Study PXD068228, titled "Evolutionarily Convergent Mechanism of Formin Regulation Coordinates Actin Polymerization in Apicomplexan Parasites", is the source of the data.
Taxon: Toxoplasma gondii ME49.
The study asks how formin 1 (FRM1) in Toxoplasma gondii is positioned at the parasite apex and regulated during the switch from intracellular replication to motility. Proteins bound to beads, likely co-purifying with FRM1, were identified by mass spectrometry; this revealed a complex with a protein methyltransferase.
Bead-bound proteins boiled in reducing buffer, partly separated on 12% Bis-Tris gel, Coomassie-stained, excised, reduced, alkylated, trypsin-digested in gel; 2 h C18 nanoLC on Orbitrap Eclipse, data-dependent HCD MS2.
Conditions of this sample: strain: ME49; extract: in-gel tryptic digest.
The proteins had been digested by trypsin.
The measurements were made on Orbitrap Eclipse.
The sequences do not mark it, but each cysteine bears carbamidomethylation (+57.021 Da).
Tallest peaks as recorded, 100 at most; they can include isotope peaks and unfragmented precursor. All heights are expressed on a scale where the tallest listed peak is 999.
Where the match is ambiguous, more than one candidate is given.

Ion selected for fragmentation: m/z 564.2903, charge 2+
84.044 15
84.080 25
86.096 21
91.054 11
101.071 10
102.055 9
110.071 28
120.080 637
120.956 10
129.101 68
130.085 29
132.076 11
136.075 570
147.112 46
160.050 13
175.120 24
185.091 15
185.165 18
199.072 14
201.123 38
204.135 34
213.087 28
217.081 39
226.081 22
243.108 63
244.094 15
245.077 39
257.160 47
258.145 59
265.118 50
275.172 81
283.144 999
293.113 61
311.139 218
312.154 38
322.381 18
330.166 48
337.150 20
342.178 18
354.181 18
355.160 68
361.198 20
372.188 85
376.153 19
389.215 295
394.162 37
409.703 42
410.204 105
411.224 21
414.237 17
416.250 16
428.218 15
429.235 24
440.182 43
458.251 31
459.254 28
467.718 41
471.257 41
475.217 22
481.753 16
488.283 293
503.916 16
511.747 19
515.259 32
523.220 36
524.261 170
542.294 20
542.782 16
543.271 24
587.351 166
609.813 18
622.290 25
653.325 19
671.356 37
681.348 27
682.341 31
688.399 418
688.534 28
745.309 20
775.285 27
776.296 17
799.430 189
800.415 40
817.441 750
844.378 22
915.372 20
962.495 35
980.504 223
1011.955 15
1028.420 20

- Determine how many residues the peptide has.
  The peptide has 9 residues.

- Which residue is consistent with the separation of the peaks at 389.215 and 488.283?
  The residue mass of valine (V) is 99.068, which matches the gap of 99.068.

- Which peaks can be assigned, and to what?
  147.112 y1 +K; 275.172 y2 +Q; 389.215 y3 +N; 488.283 y4 +V; 587.351 y5 +V; 688.399 y6 +T; 817.441 y7 +E; 980.504 y8 +Y; 311.139 b2 +FY; 440.182 b3 +E; 129.101 y1-H2O; 130.085 y1-NH3; 257.160 y2-H2O; 258.145 y2-NH3; 372.188 y3-NH3; 471.257 y4-NH3; 799.430 y7-H2O; 800.415 y7-NH3; 962.495 y8-H2O; 481.753 y8-H2O^2; 523.220 b4-H2O; 622.290 b5-H2O; 283.144 a2; 201.123 TV internal; 243.108 NQ internal; 265.118 YE-CO internal; 293.113 YE internal; 312.154 ETV-H2O internal; 330.166 ETV internal; 342.178 VNQ internal; 376.153 YET-H2O internal; 394.162 YET internal; 414.237 TVVN internal; 429.235 ETVV internal; 84.044 E-H2O immonium; 84.080 K-NH3 immonium; 101.071 Q immonium; 102.055 E immonium; 120.080 F immonium; 136.075 Y immonium

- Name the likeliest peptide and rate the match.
  FYETVVNQK, near certain, 99%

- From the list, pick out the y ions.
  y1, y2, y3, y4, y5, y6, y7 and y8.